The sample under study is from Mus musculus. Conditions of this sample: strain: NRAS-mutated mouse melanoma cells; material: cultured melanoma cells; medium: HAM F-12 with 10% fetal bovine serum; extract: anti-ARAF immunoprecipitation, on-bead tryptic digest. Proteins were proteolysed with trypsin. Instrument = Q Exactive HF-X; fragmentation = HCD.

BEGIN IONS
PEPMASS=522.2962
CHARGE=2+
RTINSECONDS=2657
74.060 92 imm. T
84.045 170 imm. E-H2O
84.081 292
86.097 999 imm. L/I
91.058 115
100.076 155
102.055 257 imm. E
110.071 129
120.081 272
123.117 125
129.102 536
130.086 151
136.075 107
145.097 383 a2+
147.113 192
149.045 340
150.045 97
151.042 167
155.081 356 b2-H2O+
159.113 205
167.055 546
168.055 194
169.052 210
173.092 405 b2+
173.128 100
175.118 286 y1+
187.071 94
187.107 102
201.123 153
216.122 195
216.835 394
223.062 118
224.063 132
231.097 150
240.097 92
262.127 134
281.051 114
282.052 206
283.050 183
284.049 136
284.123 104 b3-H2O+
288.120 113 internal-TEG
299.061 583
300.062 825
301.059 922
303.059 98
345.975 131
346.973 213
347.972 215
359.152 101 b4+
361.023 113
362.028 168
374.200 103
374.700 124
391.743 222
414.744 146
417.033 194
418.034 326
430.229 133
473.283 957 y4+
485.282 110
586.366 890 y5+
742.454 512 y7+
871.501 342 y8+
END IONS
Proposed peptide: ATEGVLGLQR [99%]
Chemical formula: C44H78N14O15 | Monoisotopic mass: 1042.5771 Da | Bond coverage: 6 of 9 | Protein match: Protein phosphatase 1 regulatory subunit 12C (Ppp1r12c, Q3UMT1) | Location: 442-451 | Organism: Mus musculus | Precursor neutral mass: 1042.578 Da | Order taken from the database: A1-T2, G7-Q9